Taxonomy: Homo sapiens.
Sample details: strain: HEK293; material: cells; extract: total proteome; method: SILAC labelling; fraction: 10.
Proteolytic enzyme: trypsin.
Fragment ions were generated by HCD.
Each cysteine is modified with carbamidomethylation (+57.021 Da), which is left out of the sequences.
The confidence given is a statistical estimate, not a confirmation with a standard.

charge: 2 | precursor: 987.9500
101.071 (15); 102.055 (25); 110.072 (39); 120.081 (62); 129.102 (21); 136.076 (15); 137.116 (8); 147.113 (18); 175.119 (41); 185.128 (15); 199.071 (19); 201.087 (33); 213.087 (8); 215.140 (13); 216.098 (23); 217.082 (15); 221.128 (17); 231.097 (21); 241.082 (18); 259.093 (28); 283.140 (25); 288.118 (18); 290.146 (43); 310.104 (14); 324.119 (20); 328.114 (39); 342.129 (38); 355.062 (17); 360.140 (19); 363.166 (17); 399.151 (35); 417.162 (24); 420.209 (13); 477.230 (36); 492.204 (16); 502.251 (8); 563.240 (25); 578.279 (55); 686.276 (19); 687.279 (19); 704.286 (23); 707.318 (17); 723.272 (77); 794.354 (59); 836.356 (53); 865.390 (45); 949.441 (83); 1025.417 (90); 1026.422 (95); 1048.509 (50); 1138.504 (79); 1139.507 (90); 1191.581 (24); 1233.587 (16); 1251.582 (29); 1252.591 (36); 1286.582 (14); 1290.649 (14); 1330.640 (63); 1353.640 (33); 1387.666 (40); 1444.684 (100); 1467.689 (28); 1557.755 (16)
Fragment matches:
y1: 175.119
y2: 290.146
y4: 492.204
y5: 563.240
y6: 723.272
y7: 836.356
y8: 949.441
y9: 1048.509
y11: 1233.587
y12: 1330.640
y13: 1387.666
y14: 1444.684
y15: 1557.755
b2: 217.082
b4: 417.162
b2-H2O: 199.071
b3-H2O: 328.114
b4-H2O: 399.151
a1: 102.055
int PGQ: 283.140
int SEA: 288.118
Imm-Q: 101.071
Candidates:
1) ESEALGGPGQVLICASDDR isolated at M+1 (very likely)
Mods: only the fixed ones; Elemental formula: C80H132N24O32S; Calculated mass: 1972.9160 Da; Matched intensity: 39%; Protein: DNA repair endonuclease XPF (ERCC4, Q92889); Order not shown by the fragments: E1-S2, E3-A4, G9-Q10, S16-D17